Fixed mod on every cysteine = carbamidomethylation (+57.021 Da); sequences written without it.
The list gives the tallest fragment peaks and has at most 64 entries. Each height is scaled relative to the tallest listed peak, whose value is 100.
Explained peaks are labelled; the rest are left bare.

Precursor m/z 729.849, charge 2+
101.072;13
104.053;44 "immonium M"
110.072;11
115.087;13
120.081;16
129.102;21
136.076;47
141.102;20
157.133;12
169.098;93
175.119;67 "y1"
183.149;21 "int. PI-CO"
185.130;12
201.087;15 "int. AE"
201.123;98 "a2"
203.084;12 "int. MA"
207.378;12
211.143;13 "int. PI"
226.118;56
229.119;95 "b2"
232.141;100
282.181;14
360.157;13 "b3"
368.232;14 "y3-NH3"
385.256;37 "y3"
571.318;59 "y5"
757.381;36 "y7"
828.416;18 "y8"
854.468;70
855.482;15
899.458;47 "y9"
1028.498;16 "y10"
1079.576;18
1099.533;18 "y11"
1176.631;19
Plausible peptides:
  DLMAEAAADGEPIR, probability 99%
Mods: none; Share of listed intensity explained: 53%; Cleavages seen: 9 of 13; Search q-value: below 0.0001; Observed mass: 1457.683 Da
Probably mixed in: PALPPQPLSPLDGR, charge 2, m/z 729.41; its peaks: b2 169.098, y2 232.141, b3 282.181, y8 854.468, y10 1079.576, y11 1176.631

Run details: The analysed material came from Microbacterium sp. LEw-1055. enzyme=trypsin. These spectra were measured on Q Exactive HF.